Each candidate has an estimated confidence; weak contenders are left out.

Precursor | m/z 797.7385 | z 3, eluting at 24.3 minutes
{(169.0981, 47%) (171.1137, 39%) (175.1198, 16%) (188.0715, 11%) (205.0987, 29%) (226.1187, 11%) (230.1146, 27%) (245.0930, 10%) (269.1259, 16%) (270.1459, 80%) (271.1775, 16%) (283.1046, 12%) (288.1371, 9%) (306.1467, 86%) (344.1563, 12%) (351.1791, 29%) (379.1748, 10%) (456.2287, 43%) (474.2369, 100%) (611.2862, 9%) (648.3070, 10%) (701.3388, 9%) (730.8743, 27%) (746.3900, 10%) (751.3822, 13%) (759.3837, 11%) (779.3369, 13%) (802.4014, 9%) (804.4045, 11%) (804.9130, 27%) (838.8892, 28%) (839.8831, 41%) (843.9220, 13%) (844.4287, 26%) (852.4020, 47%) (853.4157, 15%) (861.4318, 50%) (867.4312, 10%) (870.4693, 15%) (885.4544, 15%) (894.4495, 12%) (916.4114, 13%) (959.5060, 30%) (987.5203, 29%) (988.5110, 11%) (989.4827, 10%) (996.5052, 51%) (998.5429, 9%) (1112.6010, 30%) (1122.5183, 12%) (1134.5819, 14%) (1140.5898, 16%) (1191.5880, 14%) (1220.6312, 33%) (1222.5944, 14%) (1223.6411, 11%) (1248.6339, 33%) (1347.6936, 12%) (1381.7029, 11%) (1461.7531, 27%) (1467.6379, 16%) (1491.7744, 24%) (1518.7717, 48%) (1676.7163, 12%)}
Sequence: IGTQGNVNFGGRPQLPGSHPATW, probability 90%
Mass error: +2.4 ppm | Explained intensity: 42% | Backbone bonds with an ion: 10 of 22 | Species: Homo sapiens
Assignments:
{(169.0981, 47%)[?] (171.1137, 39%)[b2] (175.1198, 16%)[?] (188.0715, 11%)[?] (205.0987, 29%)[y1] (226.1187, 11%)[?] (230.1146, 27%)[?] (245.0930, 10%)[?] (269.1259, 16%)[?] (270.1459, 80%)[internal-PAT] (271.1775, 16%)[?] (283.1046, 12%)[?] (288.1371, 9%)[y2-H2O] (306.1467, 86%)[y2] (344.1563, 12%)[internal-GTQG] (351.1791, 29%)[?] (379.1748, 10%)[internal-PGSH] (456.2287, 43%)[y4-H2O] (474.2369, 100%)[y4] (611.2862, 9%)[y5] (648.3070, 10%)[?] (701.3388, 9%)[?] (730.8743, 27%)[y14++] (746.3900, 10%)[?] (751.3822, 13%)[?] (759.3837, 11%)[?] (779.3369, 13%)[?] (802.4014, 9%)[?] (804.4045, 11%)[y15++] (804.9130, 27%)[?] (838.8892, 28%)[?] (839.8831, 41%)[?] (843.9220, 13%)[?] (844.4287, 26%)[?] (852.4020, 47%)[y8] (853.4157, 15%)[?] (861.4318, 50%)[y16++] (867.4312, 10%)[?] (870.4693, 15%)[?] (885.4544, 15%)[?] (894.4495, 12%)[?] (916.4114, 13%)[?] (959.5060, 30%)[b19++] (987.5203, 29%)[?] (988.5110, 11%)[?] (989.4827, 10%)[?] (996.5052, 51%)[y19++] (998.5429, 9%)[?] (1112.6010, 30%)[?] (1122.5183, 12%)[?] (1134.5819, 14%)[?] (1140.5898, 16%)[?] (1191.5880, 14%)[?] (1220.6312, 33%)[?] (1222.5944, 14%)[?] (1223.6411, 11%)[?] (1248.6339, 33%)[?] (1347.6936, 12%)[?] (1381.7029, 11%)[?] (1461.7531, 27%)[?] (1467.6379, 16%)[?] (1491.7744, 24%)[?] (1518.7717, 48%)[?] (1676.7163, 12%)[?]}

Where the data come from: This one is from Homo sapiens. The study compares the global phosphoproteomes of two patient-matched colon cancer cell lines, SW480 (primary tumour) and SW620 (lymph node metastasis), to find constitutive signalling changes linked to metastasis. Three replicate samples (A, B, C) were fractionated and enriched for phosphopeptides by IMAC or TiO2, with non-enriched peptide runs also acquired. The sample: material: cultured colon cancer cells; method: Q Exactive LC-MS/MS. The method of fragmentation was HCD.